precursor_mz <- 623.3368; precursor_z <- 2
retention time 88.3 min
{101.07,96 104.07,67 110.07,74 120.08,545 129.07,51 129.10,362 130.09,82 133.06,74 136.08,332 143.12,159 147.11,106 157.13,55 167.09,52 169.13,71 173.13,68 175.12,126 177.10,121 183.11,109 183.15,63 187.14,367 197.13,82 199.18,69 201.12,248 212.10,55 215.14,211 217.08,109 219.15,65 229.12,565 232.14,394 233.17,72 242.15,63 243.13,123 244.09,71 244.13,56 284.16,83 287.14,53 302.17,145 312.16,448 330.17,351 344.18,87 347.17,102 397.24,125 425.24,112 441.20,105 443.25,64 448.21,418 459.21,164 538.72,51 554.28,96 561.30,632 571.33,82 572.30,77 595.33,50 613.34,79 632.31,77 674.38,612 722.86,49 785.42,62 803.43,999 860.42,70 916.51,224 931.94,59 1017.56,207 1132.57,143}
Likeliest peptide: IDTIEIITD(cam)R 0.70
Neutral mass: 1244.659 Da
What each peak is: 175.12: y1, 347.17: y2, 448.21: y3, 561.30: y4, 674.38: y5, 803.43: y6, 916.51: y7, 1017.56: y8, 229.12: b2, 330.17: b3, 443.25: b4, 572.30: b5, 785.42: y6-H2O, 312.16: b3-H2O, 425.24: b4-H2O, 554.28: b5-H2O, 201.12: a2, 302.17: a3, 187.14: internal-TI-CO, 197.13: internal-TI-H2O, 215.14: internal-TI, 217.08: internal-DT, 243.13: internal-IE, 344.18: internal-TIE, 459.21: internal-DTIE

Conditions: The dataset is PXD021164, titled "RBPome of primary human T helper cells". Material from Homo sapiens was analysed. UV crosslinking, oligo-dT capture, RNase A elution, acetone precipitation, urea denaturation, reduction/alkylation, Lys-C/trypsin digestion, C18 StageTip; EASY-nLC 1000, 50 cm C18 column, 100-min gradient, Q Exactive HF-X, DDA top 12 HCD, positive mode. The sample: material: CD4+ T helper cells (TH0 culture); treatment: UV crosslinking; extract: oligo-dT RNA interactome capture eluate, RNase treated. Digestion protease: trypsin. Ion dissociation was performed by HCD.